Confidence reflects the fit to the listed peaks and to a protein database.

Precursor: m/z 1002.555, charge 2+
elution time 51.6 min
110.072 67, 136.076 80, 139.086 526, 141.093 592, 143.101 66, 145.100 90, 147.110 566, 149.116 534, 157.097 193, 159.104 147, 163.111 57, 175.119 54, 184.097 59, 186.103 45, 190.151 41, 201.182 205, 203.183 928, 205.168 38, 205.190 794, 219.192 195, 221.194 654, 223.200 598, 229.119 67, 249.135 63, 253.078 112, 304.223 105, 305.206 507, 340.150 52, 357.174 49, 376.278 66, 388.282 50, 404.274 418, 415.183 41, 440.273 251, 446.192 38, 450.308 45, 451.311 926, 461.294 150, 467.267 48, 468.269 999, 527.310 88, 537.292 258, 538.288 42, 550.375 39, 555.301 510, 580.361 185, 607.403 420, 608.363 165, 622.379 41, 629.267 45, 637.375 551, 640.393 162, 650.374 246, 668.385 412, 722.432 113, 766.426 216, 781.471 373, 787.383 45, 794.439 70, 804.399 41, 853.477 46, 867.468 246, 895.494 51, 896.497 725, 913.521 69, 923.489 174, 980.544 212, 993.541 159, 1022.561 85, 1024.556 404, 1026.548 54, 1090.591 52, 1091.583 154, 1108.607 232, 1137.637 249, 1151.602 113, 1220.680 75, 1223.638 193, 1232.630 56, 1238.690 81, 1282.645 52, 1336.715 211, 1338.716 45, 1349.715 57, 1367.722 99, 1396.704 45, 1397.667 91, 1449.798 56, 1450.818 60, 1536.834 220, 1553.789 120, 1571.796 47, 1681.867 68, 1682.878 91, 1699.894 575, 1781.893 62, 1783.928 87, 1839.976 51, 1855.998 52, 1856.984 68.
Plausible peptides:
- (+304.21)-YSILDQLTEGEK(+304.21) [99%]
Mods: an iTRAQ 8-plex tag on the N-terminus and an iTRAQ 8-plex tag on K12
Molecular formula: C75[13C]14H146N20[15N]2O29
Theoretical neutral mass: 2003.1036 Da
Intensity explained: 44%
Cleavages seen: 11 of 11
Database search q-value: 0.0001
Protein match: Xanthine dehydrogenase (C7M84_013571, A0A3R7NW33)
Taxon: Penaeus vannamei
Peptide ends: one end was not made by the enzyme
Order not shown by the fragments: none
Assignments: 136.076 = imm(Y), 229.119 = LD internal, 357.174 = LDQ internal, 440.273 = a1, 451.311 = y1, 468.269 = b1, 527.310 = a2, 537.292 = b2-H2O, 555.301 = b2, 580.361 = y2, 637.375 = y3, 640.393 = a3, 650.374 = b3-H2O, 668.385 = b3, 766.426 = y4, 781.471 = b4, 867.468 = y5, 896.497 = b5, 980.544 = y6, 993.541 = precursor-H2O^2, 1024.556 = b6, 1090.591 = y7-H2O, 1091.583 = y7-NH3, 1108.607 = y7, 1137.637 = b7, 1220.680 = b8-H2O, 1223.638 = y8, 1238.690 = b8, 1336.715 = y9, 1349.715 = b9-H2O, 1367.722 = b9, 1449.798 = y10, 1536.834 = y11, 1553.789 = b11

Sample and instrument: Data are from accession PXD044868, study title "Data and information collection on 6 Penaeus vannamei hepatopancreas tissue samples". The sample was sourced from Penaeus vannamei. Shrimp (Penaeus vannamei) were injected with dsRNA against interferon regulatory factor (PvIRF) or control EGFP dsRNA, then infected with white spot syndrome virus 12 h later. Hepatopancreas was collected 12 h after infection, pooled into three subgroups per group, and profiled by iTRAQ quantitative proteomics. The sample: material: hepatopancreas; treatment: white spot syndrome virus infection; time: 12 h post infection. The sample was digested using trypsin. The experiment used Q Exactive HF as its mass spectrometer.